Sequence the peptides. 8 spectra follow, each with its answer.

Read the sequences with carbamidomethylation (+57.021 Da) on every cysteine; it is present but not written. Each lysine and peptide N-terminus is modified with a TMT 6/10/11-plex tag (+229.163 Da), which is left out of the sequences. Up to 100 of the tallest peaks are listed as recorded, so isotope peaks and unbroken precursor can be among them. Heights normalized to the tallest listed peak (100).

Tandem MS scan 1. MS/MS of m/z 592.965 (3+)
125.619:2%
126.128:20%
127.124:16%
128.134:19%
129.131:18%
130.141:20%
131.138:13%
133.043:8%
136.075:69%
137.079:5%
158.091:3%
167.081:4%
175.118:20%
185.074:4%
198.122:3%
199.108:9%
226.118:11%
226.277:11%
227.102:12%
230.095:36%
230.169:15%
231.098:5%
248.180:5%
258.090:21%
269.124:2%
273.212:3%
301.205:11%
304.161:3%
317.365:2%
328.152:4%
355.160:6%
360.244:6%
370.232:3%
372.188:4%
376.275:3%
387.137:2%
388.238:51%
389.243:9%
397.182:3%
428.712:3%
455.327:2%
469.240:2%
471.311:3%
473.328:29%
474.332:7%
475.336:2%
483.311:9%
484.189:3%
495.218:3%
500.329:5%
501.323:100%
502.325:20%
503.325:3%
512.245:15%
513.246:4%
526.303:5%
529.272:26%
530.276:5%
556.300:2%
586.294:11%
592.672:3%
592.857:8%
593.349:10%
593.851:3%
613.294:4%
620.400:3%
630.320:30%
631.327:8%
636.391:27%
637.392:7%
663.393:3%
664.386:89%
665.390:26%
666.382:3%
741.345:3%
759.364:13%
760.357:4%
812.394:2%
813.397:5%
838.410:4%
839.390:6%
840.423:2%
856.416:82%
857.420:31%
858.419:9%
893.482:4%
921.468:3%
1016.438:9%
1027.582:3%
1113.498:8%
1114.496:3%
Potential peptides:
1) ASLYPCPETPQER | 99%
Calculated mass: 1775.8715 Da | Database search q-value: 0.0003 | Protein match: V-type proton ATPase 116 kDa subunit a 1 (ATP6V0A1, Q93050) | Taxon: Homo sapiens | Observed mass: 1775.873 Da | Residues the ladder does not order: P10-Q11
Peak labels: 175.118 y1; 304.161 y2; 529.272 y4; 630.320 y5; 759.364 y6; 856.416 y7; 428.712 y7(2+); 1016.438 y8; 1113.498 y9; 301.205 b1; 388.238 b2; 501.323 b3; 664.386 b4; 921.468 b6; 158.091 y1-17; 512.245 y4-17; 613.294 y5-17; 741.345 y6-18; 838.410 y7-18; 839.390 y7-17; 370.232 b2-18; 483.311 b3-18; 273.212 a1; 360.244 a2; 473.328 a3; 636.391 a4; 198.122 int. PQ-28; 199.108 int. TP; 226.118 int. PQ; 227.102 int. PE; 230.095 int. PC-28; 231.098 int. ET; 258.090 int. PC; 328.152 int. PET; 355.160 int. PQE; 133.043 C(cam) immonium; 136.075 Y immonium; 230.169 tag ion; 126.128 tag reporter; 127.124 tag reporter; 128.134 tag reporter; 129.131 tag reporter; 130.141 tag reporter; 131.138 tag reporter; 137.079 Y immonium M+1; 389.243 b2 M+1; 474.332 a3 M+1; 475.336 a3 M+2; 502.325 b3 M+1; 503.325 b3 M+2; 513.246 y4-17 M+1; 530.276 y4 M+1; 631.327 y5 M+1; 637.392 a4 M+1; 665.390 b4 M+1; 857.420 y7 M+1; 858.419 y7 M+2; 1114.496 y9 M+1

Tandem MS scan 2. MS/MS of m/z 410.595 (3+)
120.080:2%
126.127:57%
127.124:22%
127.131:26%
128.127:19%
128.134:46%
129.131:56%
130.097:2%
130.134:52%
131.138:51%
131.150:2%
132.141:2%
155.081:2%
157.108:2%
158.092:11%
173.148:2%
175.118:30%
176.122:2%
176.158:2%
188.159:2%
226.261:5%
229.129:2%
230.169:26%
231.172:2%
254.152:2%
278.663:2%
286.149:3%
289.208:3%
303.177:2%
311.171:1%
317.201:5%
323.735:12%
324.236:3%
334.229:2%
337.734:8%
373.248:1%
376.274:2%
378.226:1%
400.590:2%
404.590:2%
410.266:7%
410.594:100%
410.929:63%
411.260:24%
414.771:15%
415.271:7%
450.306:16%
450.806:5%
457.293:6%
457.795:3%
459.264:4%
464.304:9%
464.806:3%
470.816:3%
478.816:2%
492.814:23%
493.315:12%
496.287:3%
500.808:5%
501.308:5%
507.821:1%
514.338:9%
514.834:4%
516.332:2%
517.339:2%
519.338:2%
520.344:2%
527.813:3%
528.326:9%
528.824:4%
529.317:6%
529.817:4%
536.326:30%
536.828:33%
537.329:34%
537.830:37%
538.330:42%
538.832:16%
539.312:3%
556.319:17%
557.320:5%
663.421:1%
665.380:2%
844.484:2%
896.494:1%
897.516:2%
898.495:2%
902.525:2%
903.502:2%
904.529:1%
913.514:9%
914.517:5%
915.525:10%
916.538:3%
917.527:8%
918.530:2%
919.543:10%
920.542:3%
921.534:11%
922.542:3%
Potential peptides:
1) SKPGVGAR | 99%
Calculated mass: 1228.7658 Da | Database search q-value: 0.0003 | Protein match: Uncharacterized protein KIAA1671 (KIAA1671, Q9BY89) | Taxon: Homo sapiens | Observed mass: 1228.763 Da | Residues the ladder does not order: none
Peak labels: 175.118 y1; 303.177 y3; 459.264 y5; 556.319 y6; 278.663 y6(2+); 457.293 y7(2+); 317.201 b1; 337.734 b2(2+); 414.771 b4(2+); 464.304 b5(2+); 492.814 b6(2+); 157.108 y1-18; 158.092 y1-17; 229.129 y2-17; 286.149 y3-17; 289.208 a1; 404.590 precursor-18(3+); 410.594 precursor(3+); 254.152 int. PGV; 311.171 int. PGVG; 230.169 tag ion; 126.127 tag reporter; 127.124 tag reporter; 127.131 tag reporter; 128.127 tag reporter; 128.134 tag reporter; 129.131 tag reporter; 130.134 tag reporter; 131.138 tag reporter; 131.150 tag reporter; 132.141 tag reporter M+1; 176.122 y1 M+1; 231.172 tag ion M+1; 410.929 precursor(3+) M+1; 411.260 precursor(3+) M+2; 415.271 b4(2+) M+1; 457.795 y7(2+) M+1; 464.806 b5(2+) M+1; 493.315 b6(2+) M+1; 557.320 y6 M+1

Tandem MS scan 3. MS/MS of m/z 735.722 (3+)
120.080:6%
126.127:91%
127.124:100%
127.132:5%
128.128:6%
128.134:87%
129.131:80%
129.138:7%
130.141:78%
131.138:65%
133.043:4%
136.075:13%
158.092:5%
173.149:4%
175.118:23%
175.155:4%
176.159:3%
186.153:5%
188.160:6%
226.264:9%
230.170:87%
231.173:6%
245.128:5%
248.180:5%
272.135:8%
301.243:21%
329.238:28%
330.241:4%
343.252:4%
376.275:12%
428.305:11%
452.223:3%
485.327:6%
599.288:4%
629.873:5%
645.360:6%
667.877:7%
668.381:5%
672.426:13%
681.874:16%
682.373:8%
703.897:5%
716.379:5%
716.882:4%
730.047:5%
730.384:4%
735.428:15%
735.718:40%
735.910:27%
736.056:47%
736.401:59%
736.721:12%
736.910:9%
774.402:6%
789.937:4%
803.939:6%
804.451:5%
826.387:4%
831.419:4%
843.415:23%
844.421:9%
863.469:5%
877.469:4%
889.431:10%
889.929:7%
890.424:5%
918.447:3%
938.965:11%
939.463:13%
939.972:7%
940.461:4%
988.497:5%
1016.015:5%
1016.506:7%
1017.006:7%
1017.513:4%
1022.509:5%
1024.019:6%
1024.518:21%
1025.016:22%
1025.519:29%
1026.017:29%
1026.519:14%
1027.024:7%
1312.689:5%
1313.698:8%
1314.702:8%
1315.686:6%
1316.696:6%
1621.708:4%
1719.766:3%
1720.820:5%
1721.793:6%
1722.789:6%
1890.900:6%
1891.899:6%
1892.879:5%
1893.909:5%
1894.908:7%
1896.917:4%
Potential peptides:
1) VVGCEGSSKPFFYNR | 99%
Calculated mass: 2204.1454 Da | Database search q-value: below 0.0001 | Protein match: Intermembrane lipid transfer protein VPS13C (VPS13C, Q709C8) | Taxon: Homo sapiens | Observed mass: 2204.144 Da | Residues the ladder does not order: S8-K9, P10-F11, Y13-N14
Peak labels: 175.118 y1; 452.223 y3; 599.288 y4; 843.415 y6; 716.379 y10(2+); 1720.820 y12; 889.431 y13(2+); 938.965 y14(2+); 329.238 b1; 428.305 b2; 485.327 b3; 645.360 b4; 774.402 b5; 831.419 b6; 918.447 b7; 681.874 b9(2+); 803.939 b11(2+); 877.469 b12(2+); 1016.015 b14(2+); 158.092 y1-17; 272.135 y2-17; 826.387 y6-17; 301.243 a1; 730.047 precursor-17(3+); 735.718 precursor(3+); 245.128 int. PF; 120.080 F immonium; 133.043 C(cam) immonium; 136.075 Y immonium; 230.170 tag ion; 126.127 tag reporter; 127.124 tag reporter; 127.132 tag reporter; 128.128 tag reporter; 128.134 tag reporter; 129.131 tag reporter; 129.138 tag reporter; 130.141 tag reporter; 131.138 tag reporter; 231.173 tag ion M+1; 330.241 b1 M+1; 682.373 b9(2+) M+1; 716.882 y10(2+) M+1; 730.384 precursor-17(3+) M+1; 736.056 precursor(3+) M+1; 844.421 y6 M+1; 889.929 y13(2+) M+1; 890.424 y13(2+) M+2; 939.463 y14(2+) M+1; 939.972 y14(2+) M+2

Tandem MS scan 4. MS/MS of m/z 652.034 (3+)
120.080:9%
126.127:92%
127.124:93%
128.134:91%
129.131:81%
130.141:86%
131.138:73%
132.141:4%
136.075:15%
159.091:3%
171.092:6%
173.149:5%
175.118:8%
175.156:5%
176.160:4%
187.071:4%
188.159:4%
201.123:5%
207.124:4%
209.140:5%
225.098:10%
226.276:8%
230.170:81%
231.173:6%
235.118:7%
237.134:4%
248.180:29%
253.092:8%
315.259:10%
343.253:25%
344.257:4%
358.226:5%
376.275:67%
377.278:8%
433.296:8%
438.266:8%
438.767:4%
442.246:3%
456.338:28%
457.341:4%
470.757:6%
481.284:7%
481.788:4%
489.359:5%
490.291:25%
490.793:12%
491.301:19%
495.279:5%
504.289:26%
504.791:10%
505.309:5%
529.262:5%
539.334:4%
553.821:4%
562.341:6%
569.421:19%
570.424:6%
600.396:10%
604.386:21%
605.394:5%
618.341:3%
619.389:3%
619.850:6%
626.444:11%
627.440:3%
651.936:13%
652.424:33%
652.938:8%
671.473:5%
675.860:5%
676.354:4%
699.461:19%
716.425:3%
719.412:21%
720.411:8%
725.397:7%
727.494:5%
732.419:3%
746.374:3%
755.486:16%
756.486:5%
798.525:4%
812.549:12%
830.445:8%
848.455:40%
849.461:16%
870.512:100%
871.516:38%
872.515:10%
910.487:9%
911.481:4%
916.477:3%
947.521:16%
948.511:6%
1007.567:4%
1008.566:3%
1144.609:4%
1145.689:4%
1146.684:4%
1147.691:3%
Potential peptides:
1) ILIGEDHVEDLDK | 99%
Calculated mass: 1953.0825 Da | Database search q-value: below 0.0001 | Protein match: Transcription factor E2F8 (E2F8, A0AVK6) | Taxon: Homo sapiens | Observed mass: 1953.080 Da | Residues the ladder does not order: none
Peak labels: 376.275 y1; 491.301 y2; 604.386 y3; 719.412 y4; 848.455 y5; 947.521 y6; 343.253 b1; 456.338 b2; 569.421 b3; 626.444 b4; 755.486 b5; 870.512 b6; 1007.567 b7; 504.289 b7(2+); 553.821 b8(2+); 618.341 b9(2+); 675.860 b10(2+); 830.445 y5-18; 495.279 b7-18(2+); 315.259 a1; 727.494 a5; 187.071 int. GE; 209.140 int. HV-28; 225.098 int. DH-28; 237.134 int. HV; 253.092 int. DH; 230.170 tag ion; 126.127 tag reporter; 127.124 tag reporter; 128.134 tag reporter; 129.131 tag reporter; 130.141 tag reporter; 131.138 tag reporter; 132.141 tag reporter M+1; 231.173 tag ion M+1; 344.257 b1 M+1; 377.278 y1 M+1; 457.341 b2 M+1; 504.791 b7(2+) M+1; 570.424 b3 M+1; 605.394 y3 M+1; 720.411 y4 M+1; 756.486 b5 M+1; 849.461 y5 M+1; 871.516 b6 M+1; 872.515 b6 M+2; 1008.566 b7 M+1

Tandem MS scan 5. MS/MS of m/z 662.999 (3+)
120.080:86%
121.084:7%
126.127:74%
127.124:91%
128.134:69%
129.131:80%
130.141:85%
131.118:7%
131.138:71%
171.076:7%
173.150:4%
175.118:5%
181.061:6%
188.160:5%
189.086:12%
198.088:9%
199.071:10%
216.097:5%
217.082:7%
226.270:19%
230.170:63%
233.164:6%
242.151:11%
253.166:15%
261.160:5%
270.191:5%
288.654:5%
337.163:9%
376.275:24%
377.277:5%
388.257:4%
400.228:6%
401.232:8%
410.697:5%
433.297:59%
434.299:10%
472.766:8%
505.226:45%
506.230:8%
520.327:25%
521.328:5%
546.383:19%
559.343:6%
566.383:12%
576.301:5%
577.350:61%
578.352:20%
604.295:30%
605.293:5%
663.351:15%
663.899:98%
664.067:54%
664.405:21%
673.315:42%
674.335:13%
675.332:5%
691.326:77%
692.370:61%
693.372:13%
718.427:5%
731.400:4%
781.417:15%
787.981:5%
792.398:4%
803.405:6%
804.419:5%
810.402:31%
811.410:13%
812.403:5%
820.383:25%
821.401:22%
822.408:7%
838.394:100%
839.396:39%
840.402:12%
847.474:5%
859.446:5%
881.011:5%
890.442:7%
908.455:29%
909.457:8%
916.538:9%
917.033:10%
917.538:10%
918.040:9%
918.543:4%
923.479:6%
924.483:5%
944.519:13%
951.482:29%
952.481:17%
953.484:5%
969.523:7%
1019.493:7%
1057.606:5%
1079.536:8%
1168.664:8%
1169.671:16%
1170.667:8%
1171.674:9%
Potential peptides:
1) CDVSFLQSEDGSGK | 99%
Calculated mass: 1985.9770 Da | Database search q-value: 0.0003 | Protein match: Hexokinase-2 (HK2, P52789) | Taxon: Homo sapiens | Observed mass: 1985.975 Da | Residues the ladder does not order: C1-D2, S8-E9
Peak labels: 376.275 y1; 433.297 y2; 520.327 y3; 577.350 y4; 692.370 y5; 908.455 y7; 505.226 b2; 604.295 b3; 691.326 b4; 838.394 b5; 951.482 b6; 1079.536 b7; 559.343 y4-18; 803.405 y6-18; 890.442 y7-18; 673.315 b4-18; 820.383 b5-18; 576.301 a3; 810.402 a5; 923.479 a6; 189.086 int. SE-28; 198.088 int. QS-18; 199.071 int. SE-18; 216.097 int. QS; 217.082 int. SE; 233.164 int. FL-28; 242.151 int. LQ; 261.160 int. FL; 120.080 F immonium; 230.170 tag ion; 126.127 tag reporter; 127.124 tag reporter; 128.134 tag reporter; 129.131 tag reporter; 130.141 tag reporter; 131.138 tag reporter; 121.084 F immonium M+1; 377.277 y1 M+1; 434.299 y2 M+1; 506.230 b2 M+1; 521.328 y3 M+1; 578.352 y4 M+1; 605.293 b3 M+1; 693.372 y5 M+1; 811.410 a5 M+1; 839.396 b5 M+1; 840.402 b5 M+2; 909.457 y7 M+1; 924.483 a6 M+1; 952.481 b6 M+1; 953.484 b6 M+2

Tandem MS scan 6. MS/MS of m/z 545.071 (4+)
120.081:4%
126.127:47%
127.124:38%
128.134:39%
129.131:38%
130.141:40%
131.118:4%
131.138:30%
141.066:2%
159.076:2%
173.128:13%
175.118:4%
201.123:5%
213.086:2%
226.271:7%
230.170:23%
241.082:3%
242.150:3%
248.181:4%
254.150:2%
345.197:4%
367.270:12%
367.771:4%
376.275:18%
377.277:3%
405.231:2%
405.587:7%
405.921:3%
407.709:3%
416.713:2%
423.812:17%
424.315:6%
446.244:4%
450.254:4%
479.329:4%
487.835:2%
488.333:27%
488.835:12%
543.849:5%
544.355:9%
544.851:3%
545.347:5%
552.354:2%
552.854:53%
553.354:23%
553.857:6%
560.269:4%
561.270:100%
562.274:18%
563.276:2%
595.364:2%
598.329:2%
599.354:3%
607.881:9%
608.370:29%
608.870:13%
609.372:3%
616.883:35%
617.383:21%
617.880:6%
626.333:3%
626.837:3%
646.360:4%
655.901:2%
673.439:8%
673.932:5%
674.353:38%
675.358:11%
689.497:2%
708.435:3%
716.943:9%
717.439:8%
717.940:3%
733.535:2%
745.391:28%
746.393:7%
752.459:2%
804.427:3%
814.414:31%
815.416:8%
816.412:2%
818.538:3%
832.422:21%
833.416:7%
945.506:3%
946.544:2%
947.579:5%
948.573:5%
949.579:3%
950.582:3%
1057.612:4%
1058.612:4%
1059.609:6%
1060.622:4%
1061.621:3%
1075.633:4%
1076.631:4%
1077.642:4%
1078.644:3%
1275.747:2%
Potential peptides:
1) DTDIASLQEELKK | 99%
Calculated mass: 2176.2559 Da | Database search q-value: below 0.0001 | Protein match: Sarcolemmal membrane-associated protein (SLMAP, Q14BN4) | Taxon: Homo sapiens | Observed mass: 2176.255 Da | Residues the ladder does not order: none
Peak labels: 376.275 y1; 733.535 y2; 367.270 y2(2+); 423.812 y3(2+); 488.333 y4(2+); 552.854 y5(2+); 616.883 y6(2+); 716.943 y8(2+); 752.459 y9(2+); 345.197 b1; 446.244 b2; 561.270 b3; 674.353 b4; 745.391 b5; 832.422 b6; 945.506 b7; 479.329 y4-18(2+); 607.881 y6-18(2+); 608.370 y6-17(2+); 814.414 b6-18; 646.360 a4; 804.427 a6; 141.066 int. AS-18; 159.076 int. AS; 173.128 int. SL-28; 201.123 int. SL; 242.150 int. LQ; 230.170 tag ion; 126.127 tag reporter; 127.124 tag reporter; 128.134 tag reporter; 129.131 tag reporter; 130.141 tag reporter; 131.138 tag reporter; 367.771 y2(2+) M+1; 377.277 y1 M+1; 424.315 y3(2+) M+1; 488.835 y4(2+) M+1; 553.354 y5(2+) M+1; 553.857 y5(2+) M+2; 562.274 b3 M+1; 563.276 b3 M+2; 608.870 y6-17(2+) M+1; 609.372 y6-17(2+) M+2; 617.383 y6(2+) M+1; 617.880 y6(2+) M+2; 675.358 b4 M+1; 717.439 y8(2+) M+1; 717.940 y8(2+) M+2; 746.393 b5 M+1; 815.416 b6-18 M+1; 816.412 b6-18 M+2

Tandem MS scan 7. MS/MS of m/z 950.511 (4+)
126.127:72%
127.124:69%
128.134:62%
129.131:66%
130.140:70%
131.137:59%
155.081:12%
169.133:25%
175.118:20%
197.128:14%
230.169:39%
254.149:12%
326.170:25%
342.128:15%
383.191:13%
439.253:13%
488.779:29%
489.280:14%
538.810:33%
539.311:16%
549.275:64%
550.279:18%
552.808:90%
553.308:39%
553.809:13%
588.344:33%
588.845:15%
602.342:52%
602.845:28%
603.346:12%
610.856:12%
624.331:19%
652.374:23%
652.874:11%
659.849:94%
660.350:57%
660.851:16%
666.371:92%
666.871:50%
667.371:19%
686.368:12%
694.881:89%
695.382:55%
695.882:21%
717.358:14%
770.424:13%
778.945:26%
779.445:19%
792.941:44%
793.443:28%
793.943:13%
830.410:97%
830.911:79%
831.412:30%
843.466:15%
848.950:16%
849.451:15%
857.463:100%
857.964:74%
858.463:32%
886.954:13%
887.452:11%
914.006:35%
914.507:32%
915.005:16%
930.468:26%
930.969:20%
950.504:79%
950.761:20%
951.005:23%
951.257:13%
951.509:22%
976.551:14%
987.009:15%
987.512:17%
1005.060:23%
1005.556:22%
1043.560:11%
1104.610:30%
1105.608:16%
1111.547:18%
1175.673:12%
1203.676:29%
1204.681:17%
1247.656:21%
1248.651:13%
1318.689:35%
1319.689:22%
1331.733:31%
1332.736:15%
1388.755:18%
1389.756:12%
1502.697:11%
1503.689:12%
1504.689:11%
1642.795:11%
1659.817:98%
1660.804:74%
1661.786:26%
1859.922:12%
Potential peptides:
1) MKEEQVQGPVELLSIPEDAPEKDWTSR | 99%
Calculated mass: 3798.0118 Da | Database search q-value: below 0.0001 | Protein match: ESF1 homolog (ESF1, Q9H501) | Taxon: Homo sapiens | Observed mass: 3798.015 Da | Residues the ladder does not order: M1-E4, P9-V10, P16-E17, P20-D23, W24-S26
Peak labels: 175.118 y1; 549.275 y4; 1247.656 y8; 624.331 y8(2+); 1318.689 y9; 659.849 y9(2+); 717.358 y10(2+); 1659.817 y12; 830.410 y12(2+); 886.954 y13(2+); 1859.922 y14; 930.468 y14(2+); 987.009 y15(2+); 976.551 b4; 488.779 b4(2+); 1104.610 b5; 552.808 b5(2+); 1203.676 b6; 602.342 b6(2+); 1331.733 b7; 666.371 b7(2+); 1388.755 b8; 694.881 b8(2+); 792.941 b10(2+); 857.463 b11(2+); 914.006 b12(2+); 1642.795 y12-17; 686.368 b8-17(2+); 848.950 b11-17(2+); 1005.060 b14-18(2+); 1175.673 a6; 950.504 precursor(4+); 155.081 int. GP; 169.133 int. PV-28; 197.128 int. PV; 254.149 int. GPV; 326.170 int. PVE; 342.128 int. PED; 383.191 int. GPVE; 439.253 int. PVEL; 230.169 tag ion; 126.127 tag reporter; 127.124 tag reporter; 128.134 tag reporter; 129.131 tag reporter; 130.140 tag reporter; 131.137 tag reporter; 489.280 b4(2+) M+1; 550.279 y4 M+1; 553.308 b5(2+) M+1; 553.809 b5(2+) M+2; 602.845 b6(2+) M+1; 603.346 b6(2+) M+2; 660.350 y9(2+) M+1; 660.851 y9(2+) M+2; 666.871 b7(2+) M+1; 667.371 b7(2+) M+2; 695.382 b8(2+) M+1; 695.882 b8(2+) M+2; 793.443 b10(2+) M+1; 793.943 b10(2+) M+2; 830.911 y12(2+) M+1; 831.412 y12(2+) M+2; 849.451 b11-17(2+) M+1; 857.964 b11(2+) M+1; 858.463 b11(2+) M+2; 887.452 y13(2+) M+1; 914.507 b12(2+) M+1; 915.005 b12(2+) M+2; 930.969 y14(2+) M+1; 950.761 precursor(4+) M+1; 951.005 precursor(4+) M+2; 951.257 precursor(4+) M+3; 987.512 y15(2+) M+1; 1005.556 b14-18(2+) M+1; 1105.608 b5 M+1; 1204.681 b6 M+1; 1248.651 y8 M+1; 1319.689 y9 M+1; 1332.736 b7 M+1; 1389.756 b8 M+1

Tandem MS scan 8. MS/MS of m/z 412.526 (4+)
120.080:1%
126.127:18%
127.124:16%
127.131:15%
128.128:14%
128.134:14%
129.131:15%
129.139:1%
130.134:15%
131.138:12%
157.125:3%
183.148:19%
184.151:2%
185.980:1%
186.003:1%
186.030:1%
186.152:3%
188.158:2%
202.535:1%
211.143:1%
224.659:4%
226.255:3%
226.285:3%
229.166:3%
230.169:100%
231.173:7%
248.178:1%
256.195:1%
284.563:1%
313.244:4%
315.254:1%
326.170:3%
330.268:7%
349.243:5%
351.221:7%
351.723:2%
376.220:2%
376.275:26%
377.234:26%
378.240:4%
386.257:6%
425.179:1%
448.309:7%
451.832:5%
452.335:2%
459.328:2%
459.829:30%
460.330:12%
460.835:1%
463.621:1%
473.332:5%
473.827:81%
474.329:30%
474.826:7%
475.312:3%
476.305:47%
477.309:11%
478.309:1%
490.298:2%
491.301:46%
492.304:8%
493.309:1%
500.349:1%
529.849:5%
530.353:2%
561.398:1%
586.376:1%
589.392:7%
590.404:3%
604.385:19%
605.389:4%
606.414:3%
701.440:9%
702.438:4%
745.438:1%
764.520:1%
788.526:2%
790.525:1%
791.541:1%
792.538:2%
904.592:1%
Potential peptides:
1) FVIKPIDK | 99%
Calculated mass: 1646.0739 Da | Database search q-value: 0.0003 | Observed mass: 1646.075 Da | Residues the ladder does not order: none
Peak labels: 376.275 y1; 491.301 y2; 604.385 y3; 701.440 y4; 351.221 y4(2+); 529.849 y5(2+); 377.234 b1; 476.305 b2; 589.392 b3; 473.827 b4(2+); 586.376 y3-18; 349.243 a1; 448.309 a2; 561.398 a3; 183.148 int. PI-28; 211.143 int. PI; 326.170 int. PID; 120.080 F immonium; 230.169 tag ion; 126.127 tag reporter; 127.124 tag reporter; 127.131 tag reporter; 128.128 tag reporter; 128.134 tag reporter; 129.131 tag reporter; 129.139 tag reporter; 130.134 tag reporter; 131.138 tag reporter; 184.151 int. PI-28 M+1; 231.173 tag ion M+1; 351.723 y4(2+) M+1; 378.240 b1 M+1; 474.329 b4(2+) M+1; 474.826 b4(2+) M+2; 477.309 b2 M+1; 478.309 b2 M+2; 492.304 y2 M+1; 493.309 y2 M+2; 530.353 y5(2+) M+1; 605.389 y3 M+1; 702.438 y4 M+1

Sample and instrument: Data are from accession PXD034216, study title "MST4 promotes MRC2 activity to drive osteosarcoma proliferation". The sample under study is from Homo sapiens. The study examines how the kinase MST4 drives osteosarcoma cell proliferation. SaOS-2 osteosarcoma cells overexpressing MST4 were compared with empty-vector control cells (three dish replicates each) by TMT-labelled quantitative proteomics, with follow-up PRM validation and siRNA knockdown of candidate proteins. Experimental condition: strain: SaOS-2; material: osteosarcoma cells; tmt mix: MST4 overexpression and empty vector control, three replicates each. Protease for the digest: trypsin. Mass spectrometer: Orbitrap Fusion. Fragmentation method: HCD.